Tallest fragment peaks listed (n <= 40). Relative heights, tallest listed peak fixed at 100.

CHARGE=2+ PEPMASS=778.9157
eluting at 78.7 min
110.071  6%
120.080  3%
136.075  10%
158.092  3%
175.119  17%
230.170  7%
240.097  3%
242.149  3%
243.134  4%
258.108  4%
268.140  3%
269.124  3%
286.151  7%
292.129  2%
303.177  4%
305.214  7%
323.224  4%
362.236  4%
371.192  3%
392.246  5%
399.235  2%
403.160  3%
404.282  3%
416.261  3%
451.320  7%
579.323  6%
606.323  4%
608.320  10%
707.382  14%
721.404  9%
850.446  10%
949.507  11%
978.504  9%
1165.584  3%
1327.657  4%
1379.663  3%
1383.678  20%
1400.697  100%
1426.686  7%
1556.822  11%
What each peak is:
mz,ion
175.119,y(1)
707.382,y(5)
949.507,y(7)
1556.822,precursor
608.320,b(3)
136.075,Imm-Y
850.446,b(5)
721.404,b(4)
978.504,b(6)
305.214,intact tag
286.151,y(2)-17
579.323,y(4)
392.246,b(1)
303.177,y(2)
371.192,int. LEQ
158.092,y(1)-17
416.261,y(3)
1165.584,y(9)
399.235,y(3)-17
Putative peptide: (tmtpro)-SSELEQYLQR, 0.99
PTMs: a TMTpro tag on the N-terminus
Chemical formula: C61[13C]7H110N16[15N]2O23
Theoretical neutral mass: 1555.8167 Da
Explained intensity: 42%
Bond coverage: 8 of 9
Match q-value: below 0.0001
Protein: Switch-associated protein 70 (Swap70, Q6A028)
Protein positions: 409-418
Measured neutral mass: 1555.817 Da
Residues the ladder does not order: S2-E3

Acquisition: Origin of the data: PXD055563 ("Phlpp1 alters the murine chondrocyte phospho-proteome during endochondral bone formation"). In terms of species, the sample is from Mus musculus. Sample details: material: chondrocytes; extract: total protein (unenriched); fraction: 09. Digestion enzyme: trypsin. What were the spectra measured on? Orbitrap Fusion Lumos.